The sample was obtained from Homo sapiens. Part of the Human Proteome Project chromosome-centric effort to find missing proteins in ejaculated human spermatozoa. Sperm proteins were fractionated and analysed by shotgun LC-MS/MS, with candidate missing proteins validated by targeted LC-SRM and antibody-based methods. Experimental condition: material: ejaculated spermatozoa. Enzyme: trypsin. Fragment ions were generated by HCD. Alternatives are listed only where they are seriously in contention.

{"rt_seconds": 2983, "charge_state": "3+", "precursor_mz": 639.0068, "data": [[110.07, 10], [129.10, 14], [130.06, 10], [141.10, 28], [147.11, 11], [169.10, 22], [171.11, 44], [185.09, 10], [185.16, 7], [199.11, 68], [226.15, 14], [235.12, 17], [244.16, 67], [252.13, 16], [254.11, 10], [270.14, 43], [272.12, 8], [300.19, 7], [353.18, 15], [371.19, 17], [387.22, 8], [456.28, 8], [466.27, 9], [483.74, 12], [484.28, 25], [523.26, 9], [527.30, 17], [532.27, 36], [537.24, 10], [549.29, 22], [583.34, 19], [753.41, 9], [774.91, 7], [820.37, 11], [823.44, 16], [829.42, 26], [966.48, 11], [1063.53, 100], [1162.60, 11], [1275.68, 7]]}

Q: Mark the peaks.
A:
147.11 → y1 +K
244.16 → y2 +P
527.30 → y4 +PW
829.42 → y7 +SSQ
966.48 → y8 +H
483.74 → y8²⁺
1063.53 → y9 +P
532.27 → y9²⁺
1162.60 → y10 +V
1275.68 → y11 +L
774.91 → y14²⁺ +SSV
823.44 → y15²⁺ +P
549.29 → y15³⁺
199.11 → b2 +TP
270.14 → b3 +A
753.41 → b8
129.10 → y1-H2O
226.15 → y2-H2O
252.13 → b3-H2O
171.11 → a2
141.10 → int. PA-CO
169.10 → int. PA
185.09 → int. PS
235.12 → int. PH
254.11 → int. PSS-H2O
272.12 → int. PSS
300.19 → int. SVL
353.18 → int. PAPS
371.19 → int. PSSV
387.22 → int. SSVL
484.28 → int. PSSVL
583.34 → int. PSSVLV
110.07 → imm H

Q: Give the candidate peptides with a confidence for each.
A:
1. TPAPSSVLVPHSSQPWPK: high